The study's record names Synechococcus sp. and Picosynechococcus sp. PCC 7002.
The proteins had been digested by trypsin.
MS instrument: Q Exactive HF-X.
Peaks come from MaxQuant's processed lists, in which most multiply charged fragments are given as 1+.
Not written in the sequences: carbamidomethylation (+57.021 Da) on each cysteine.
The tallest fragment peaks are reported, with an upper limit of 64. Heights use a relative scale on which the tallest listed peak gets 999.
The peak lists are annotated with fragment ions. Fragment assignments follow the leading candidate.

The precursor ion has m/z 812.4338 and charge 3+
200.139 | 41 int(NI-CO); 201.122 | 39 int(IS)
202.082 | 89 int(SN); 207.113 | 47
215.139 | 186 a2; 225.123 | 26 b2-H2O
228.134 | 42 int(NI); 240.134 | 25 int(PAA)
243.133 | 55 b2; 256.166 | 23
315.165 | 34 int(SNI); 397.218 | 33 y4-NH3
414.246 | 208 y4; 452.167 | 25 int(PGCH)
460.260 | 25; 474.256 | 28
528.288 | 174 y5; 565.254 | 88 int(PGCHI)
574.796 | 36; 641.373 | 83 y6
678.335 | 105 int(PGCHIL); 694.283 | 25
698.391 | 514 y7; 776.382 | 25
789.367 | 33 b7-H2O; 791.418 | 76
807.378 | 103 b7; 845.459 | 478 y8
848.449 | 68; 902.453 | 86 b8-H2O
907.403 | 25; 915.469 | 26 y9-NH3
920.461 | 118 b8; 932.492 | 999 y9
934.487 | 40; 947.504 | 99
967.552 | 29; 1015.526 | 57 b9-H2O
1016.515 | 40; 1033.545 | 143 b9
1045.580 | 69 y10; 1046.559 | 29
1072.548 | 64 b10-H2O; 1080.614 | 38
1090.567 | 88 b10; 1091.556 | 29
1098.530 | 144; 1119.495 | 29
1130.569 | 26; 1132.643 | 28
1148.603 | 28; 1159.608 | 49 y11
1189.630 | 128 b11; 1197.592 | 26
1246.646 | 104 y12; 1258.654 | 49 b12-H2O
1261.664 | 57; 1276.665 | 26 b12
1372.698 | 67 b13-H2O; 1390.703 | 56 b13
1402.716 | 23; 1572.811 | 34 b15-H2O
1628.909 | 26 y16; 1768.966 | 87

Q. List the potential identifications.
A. ELPGCHILLGVSNISFGLNPAAR [0.99]